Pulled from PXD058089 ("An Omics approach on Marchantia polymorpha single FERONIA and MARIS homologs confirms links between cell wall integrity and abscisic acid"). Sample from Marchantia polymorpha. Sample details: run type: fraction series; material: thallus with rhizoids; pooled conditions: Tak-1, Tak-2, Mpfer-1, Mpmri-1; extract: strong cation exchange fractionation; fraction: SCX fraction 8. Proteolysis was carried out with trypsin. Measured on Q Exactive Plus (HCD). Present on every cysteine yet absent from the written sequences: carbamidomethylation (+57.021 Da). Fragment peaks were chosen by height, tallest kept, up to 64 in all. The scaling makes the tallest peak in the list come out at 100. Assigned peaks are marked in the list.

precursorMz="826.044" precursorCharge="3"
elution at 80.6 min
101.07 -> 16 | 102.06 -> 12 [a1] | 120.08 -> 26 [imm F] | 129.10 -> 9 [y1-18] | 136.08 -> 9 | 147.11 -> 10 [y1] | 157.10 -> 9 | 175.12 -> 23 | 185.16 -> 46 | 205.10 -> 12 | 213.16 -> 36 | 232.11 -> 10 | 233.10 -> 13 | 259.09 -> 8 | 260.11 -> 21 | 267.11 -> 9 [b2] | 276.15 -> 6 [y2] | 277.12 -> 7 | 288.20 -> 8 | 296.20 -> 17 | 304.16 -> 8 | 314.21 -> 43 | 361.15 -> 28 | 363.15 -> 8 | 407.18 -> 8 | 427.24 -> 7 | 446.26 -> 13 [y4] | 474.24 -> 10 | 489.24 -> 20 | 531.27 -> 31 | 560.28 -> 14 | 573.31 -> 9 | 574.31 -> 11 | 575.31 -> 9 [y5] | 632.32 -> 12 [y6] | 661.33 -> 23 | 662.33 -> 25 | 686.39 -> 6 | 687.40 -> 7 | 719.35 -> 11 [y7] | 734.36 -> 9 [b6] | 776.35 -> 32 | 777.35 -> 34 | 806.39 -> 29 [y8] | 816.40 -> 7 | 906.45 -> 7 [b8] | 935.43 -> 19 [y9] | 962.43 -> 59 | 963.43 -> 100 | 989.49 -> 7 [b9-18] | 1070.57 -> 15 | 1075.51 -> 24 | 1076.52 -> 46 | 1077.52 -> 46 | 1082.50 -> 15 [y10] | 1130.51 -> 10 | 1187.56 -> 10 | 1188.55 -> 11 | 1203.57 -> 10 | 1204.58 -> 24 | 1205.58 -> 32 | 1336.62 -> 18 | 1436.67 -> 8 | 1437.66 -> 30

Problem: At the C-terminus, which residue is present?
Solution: Lysine [K].

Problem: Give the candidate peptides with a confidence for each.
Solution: EHPLWATATEEEFESSGEGLEK, 99%

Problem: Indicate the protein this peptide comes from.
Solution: VPS9 domain-containing protein (AXG93_4875s1520, A0A176WQ45), residues 69 to 90.

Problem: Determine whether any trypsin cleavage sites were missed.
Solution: Missed sites: 0.

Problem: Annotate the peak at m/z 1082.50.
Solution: m/z 1082.50 is y10: the last 10 residues (FESSGEGLEK), charge 1+.